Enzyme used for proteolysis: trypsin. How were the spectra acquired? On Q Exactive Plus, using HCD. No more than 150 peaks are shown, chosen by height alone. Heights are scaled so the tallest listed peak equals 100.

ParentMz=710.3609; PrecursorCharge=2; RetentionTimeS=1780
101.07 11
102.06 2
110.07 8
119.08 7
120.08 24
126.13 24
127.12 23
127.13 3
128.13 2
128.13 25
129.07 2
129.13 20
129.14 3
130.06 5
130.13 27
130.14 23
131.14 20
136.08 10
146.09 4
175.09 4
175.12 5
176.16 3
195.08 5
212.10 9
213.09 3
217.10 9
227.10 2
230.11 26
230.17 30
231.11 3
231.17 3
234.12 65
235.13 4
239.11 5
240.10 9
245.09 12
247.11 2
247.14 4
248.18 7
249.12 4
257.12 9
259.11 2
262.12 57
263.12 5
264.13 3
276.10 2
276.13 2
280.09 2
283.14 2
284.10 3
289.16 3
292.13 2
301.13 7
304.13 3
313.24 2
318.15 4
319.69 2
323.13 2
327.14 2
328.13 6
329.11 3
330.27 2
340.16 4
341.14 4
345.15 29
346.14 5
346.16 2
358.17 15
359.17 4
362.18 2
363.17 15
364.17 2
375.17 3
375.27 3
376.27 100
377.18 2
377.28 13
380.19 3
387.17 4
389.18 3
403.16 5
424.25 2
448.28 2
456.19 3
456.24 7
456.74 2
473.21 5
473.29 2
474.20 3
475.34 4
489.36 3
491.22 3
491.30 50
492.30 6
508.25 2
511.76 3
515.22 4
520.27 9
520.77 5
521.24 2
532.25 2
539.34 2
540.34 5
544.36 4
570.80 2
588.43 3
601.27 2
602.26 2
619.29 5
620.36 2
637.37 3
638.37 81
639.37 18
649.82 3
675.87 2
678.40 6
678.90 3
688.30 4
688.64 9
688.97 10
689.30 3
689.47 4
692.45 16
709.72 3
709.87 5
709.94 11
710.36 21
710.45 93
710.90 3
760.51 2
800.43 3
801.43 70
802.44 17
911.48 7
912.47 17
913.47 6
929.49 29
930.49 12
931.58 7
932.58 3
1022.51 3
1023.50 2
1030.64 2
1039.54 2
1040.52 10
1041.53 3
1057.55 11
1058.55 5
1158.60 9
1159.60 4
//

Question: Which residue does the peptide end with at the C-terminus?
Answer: Residue: lysine (K).

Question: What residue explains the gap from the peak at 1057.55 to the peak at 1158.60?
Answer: With a residue mass of 101.05, threonine (T) matches the gap of 101.05.

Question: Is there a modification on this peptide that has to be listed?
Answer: Yes, modified as follows: a TMT 6/10/11-plex tag on K9.

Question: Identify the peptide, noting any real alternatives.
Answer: NFTQQYFDK[+229.1629]
Estimated confidence: 0.99

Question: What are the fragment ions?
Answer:
* 101.07 = imm Q
* 120.08 = imm F
* 126.13 = tag reporter
* 127.12 = tag reporter
* 127.13 = tag reporter
* 128.13 = tag reporter
* 128.13 = tag reporter
* 129.13 = tag reporter
* 129.14 = tag reporter
* 130.13 = tag reporter
* 130.14 = tag reporter
* 131.14 = tag reporter
* 136.08 = imm Y
* 212.10 = internal TQ-H2O
* 230.11 = internal TQ
* 230.17 = cleaved tag
* 231.11 = internal FT-H2O
* 231.17 = cleaved tag isotope
* 234.12 = a2
* 235.13 = a2 isotope
* 245.09 = b2-NH3
* 249.12 = internal FT
* 257.12 = internal QQ
* 262.12 = b2
* 263.12 = b2 isotope
* 264.13 = internal QY-CO
* 292.13 = internal QY
* 340.16 = internal TQQ-H2O
* 345.15 = b3-H2O
* 346.14 = b3-NH3
* 346.16 = b3-H2O isotope
* 358.17 = internal TQQ
* 359.17 = internal FTQ-H2O
* 363.17 = b3
* 364.17 = b3 isotope
* 376.27 = y1
* 377.18 = internal FTQ
* 377.28 = y1 isotope
* 456.24 = y5-H2O++
* 456.74 = y5-H2O++ isotope
* 473.21 = b4-H2O
* 473.29 = y2-H2O
* 474.20 = b4-NH3
* 491.22 = b4
* 491.30 = y2
* 492.30 = y2 isotope
* 520.27 = y6-H2O++
* 520.77 = y6-H2O++ isotope
* 521.24 = internal TQQY
* 570.80 = y7-H2O++
* 601.27 = b5-H2O
* 602.26 = b5-NH3
* 619.29 = b5
* 620.36 = y3-H2O
* 638.37 = y3
* 639.37 = y3 isotope
* 710.36 = prec++
* 801.43 = y4
* 802.44 = y4 isotope
* 911.48 = y5-H2O
* 912.47 = y5-NH3
* 913.47 = y5-NH3 isotope
* 929.49 = y5
* 930.49 = y5 isotope
* 1039.54 = y6-H2O
* 1040.52 = y6-NH3
* 1041.53 = y6-NH3 isotope
* 1057.55 = y6
* 1058.55 = y6 isotope
* 1158.60 = y7
* 1159.60 = y7 isotope